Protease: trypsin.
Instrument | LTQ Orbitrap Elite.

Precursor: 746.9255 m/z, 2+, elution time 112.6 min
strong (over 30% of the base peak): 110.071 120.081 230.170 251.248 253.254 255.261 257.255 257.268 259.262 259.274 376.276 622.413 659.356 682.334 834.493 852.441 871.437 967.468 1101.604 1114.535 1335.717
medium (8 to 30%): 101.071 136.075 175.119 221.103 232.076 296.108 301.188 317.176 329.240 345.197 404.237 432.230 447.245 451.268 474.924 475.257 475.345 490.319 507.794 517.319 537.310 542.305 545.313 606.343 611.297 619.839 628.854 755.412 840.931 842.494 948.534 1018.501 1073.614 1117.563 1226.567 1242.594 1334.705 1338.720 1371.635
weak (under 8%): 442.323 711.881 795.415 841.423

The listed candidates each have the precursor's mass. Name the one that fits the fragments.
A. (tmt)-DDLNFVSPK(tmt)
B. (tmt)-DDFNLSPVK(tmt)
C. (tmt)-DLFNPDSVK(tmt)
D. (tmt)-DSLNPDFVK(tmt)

D
Matched b and y ions by option: 4 for A, 6 for B, 5 for C and 12 for D.

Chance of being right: 99%
Ions assigned: imm. F at 120.081, cleaved tag at 230.170, b1 at 345.197, y1 at 376.276, a2 at 404.237, b2 at 432.230, y2 at 475.345, a3 at 517.319, b3 at 545.313, y3 at 622.413, b4 at 659.356, y5 at 834.493, b6 at 871.437, y6 at 948.534, b7 at 1018.501, b8 at 1117.563